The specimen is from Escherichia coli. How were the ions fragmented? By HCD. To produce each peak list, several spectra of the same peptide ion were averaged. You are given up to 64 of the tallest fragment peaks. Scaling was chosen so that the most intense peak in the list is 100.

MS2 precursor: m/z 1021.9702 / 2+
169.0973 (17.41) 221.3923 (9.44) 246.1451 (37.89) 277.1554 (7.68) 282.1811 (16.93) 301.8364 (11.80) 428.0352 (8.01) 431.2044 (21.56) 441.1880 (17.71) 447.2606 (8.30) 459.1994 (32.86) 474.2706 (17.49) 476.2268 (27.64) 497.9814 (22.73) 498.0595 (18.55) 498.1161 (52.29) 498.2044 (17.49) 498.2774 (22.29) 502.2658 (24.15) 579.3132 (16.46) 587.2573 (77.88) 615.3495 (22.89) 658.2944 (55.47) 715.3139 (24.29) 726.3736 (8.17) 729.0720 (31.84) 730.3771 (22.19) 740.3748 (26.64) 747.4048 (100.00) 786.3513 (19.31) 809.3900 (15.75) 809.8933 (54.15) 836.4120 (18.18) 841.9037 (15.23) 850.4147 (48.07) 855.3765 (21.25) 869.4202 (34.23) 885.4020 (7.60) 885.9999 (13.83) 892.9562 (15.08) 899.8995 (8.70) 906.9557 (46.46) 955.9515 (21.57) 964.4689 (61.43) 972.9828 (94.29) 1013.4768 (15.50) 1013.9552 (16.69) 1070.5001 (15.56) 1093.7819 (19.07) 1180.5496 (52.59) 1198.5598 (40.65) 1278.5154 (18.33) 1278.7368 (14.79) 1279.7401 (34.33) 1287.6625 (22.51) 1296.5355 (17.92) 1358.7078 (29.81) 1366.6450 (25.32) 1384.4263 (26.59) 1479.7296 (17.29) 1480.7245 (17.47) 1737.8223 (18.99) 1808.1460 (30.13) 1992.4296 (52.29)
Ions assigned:
246.1451 y2 +LN
579.3132 y5 +LGY
747.4048 y7 +PA
459.1994 b4
587.2573 b5 +Q
658.2944 b6 +A
715.3139 b7 +G
786.3513 b8 +A
1296.5355 b12
955.9515 b18^2
730.3771 y7-17
1287.6625 y13-98
1358.7078 y14-98
441.1880 b4-18
855.3765 b9-98
1070.5001 b11-98
1198.5598 b12-98
1278.5154 b12-18
1366.6450 b14-98
1479.7296 b15-98
740.3748 b15-98^2
850.4147 b17-98^2
906.9557 b18-98^2
431.2044 a4
972.9828 prec-98^2
169.0973 internal-PA
277.1554 internal-YL
282.1811 internal-PAL
447.2606 internal-LGYL
502.2658 internal-PALGY
615.3495 internal-PALGYL
1480.7245 b15-98 M+1
Peptide: SFSHQAGAS(ph)SKQPALGYLN (low, 55%) or SFSHQAGASS(ph)KQPALGYLN (low, 45%)
Organism: Escherichia coli